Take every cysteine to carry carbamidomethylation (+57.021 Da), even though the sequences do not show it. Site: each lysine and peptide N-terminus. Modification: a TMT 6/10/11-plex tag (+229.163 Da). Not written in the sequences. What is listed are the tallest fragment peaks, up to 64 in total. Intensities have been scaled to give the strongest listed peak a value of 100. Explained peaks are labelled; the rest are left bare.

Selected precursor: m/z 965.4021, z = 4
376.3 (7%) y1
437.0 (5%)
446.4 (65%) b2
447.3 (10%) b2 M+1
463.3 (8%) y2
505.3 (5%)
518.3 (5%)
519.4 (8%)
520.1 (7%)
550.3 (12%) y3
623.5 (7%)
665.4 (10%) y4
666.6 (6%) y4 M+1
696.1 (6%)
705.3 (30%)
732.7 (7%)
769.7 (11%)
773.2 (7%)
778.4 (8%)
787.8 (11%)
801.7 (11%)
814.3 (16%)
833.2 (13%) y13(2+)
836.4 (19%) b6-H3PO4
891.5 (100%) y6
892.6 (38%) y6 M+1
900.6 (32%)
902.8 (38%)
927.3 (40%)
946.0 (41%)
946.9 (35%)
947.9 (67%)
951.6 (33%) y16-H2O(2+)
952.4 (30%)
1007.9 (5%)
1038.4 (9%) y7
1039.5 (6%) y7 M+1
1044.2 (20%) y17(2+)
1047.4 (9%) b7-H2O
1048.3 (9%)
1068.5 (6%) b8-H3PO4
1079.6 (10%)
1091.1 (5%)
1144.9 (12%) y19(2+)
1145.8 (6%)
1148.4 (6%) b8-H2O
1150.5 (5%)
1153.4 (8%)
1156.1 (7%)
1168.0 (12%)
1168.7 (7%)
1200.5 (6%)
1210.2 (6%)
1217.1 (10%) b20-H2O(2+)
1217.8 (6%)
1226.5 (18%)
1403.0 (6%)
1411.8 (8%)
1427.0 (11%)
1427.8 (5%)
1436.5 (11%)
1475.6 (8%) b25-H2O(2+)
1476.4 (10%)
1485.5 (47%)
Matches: {"TDS[Phospho]FSSMTSDSDTTS[Phospho]PTGQQPSDAFPEDSSK": "10%", "TDSFS[Phospho]SMTSDSDTTS[Phospho]PTGQQPSDAFPEDSSK": "10%", "T[Phospho]DSFSSMTSDSDTTS[Phospho]PTGQQPSDAFPEDSSK": "10%", "TDSFSS[Phospho]MTSDSDTTS[Phospho]PTGQQPSDAFPEDSSK": "5%"}
Same sequence; the site is what is uncertain.
Neutral mass: 3857.579 Da

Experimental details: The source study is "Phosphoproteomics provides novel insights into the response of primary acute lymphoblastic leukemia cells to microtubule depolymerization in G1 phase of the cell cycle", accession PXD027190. The sample analysed here came from Homo sapiens. The sample: strain: ALL-5 primary acute lymphoblastic leukemia cells; material: cells (G1 phase, elutriated); health: acute lymphoblastic leukemia; medium: Iscove's Modified Dulbecco's Medium with supplements; extract: phosphopeptide enriched (TiO2 and Fe-NTA). The enzyme used for digestion was trypsin. Data acquired on Orbitrap Fusion Lumos. Fragment m/z values are accurate only to about 0.5.